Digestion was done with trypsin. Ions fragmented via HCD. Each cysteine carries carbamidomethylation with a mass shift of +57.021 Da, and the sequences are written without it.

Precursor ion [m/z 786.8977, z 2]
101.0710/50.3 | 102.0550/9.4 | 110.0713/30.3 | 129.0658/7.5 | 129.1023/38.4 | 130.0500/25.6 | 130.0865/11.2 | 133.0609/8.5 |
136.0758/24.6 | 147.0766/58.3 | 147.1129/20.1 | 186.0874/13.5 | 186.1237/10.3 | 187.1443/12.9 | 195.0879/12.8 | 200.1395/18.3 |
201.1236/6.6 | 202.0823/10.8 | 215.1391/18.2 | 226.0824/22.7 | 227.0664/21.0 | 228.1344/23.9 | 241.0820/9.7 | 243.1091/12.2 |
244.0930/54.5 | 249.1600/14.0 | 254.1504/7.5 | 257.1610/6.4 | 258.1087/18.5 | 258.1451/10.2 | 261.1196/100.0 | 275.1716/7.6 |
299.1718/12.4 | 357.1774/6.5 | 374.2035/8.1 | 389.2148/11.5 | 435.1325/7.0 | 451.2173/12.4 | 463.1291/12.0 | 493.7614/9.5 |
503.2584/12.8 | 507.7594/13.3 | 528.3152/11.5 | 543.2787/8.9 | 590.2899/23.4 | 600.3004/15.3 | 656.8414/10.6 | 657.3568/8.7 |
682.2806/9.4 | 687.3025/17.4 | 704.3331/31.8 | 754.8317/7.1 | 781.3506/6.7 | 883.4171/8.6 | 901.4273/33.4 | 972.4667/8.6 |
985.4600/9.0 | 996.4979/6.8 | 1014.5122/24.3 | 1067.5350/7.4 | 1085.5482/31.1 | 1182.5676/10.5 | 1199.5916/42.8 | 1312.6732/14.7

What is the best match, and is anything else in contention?
LTGKQEEDLANINQ - 99%

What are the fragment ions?
  101.0710 imm(Q)
  102.0550 imm(E)
  129.0658 y1-H2O
  130.0500 y1-NH3
  147.0766 y1
  186.0874 int(AN)
  186.1237 int(GK)
  187.1443 a2
  200.1395 int(NI-CO)
  215.1391 b2
  228.1344 int(NI)
  243.1091 y2-H2O
  244.0930 y2-NH3
  254.1504 b3-H2O
  257.1610 int(KQ)
  258.1087 int(QE)
  261.1196 y2
  299.1718 int(LAN)
  357.1774 y3-NH3
  374.2035 y3
  451.2173 b8++
  507.7594 b9++
  528.3152 b5
  543.2787 b10++
  600.3004 b11++
  656.8414 b12++
  657.3568 b6
  883.4171 b8-H2O
  901.4273 b8
  996.4979 b9-H2O
  1014.5122 b9
  1067.5350 b10-H2O
  1085.5482 b10
  1182.5676 b11-NH3
  1199.5916 b11
  1312.6732 b12

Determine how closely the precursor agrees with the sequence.
The calculated m/z equals 786.8968; accordingly, the error equals +1.1 ppm.

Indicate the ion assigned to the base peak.
The m/z 261.1196 peak is y2, meaning the last 2 residues (NQ), charge 1+.

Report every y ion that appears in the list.
y1, y2 and y3.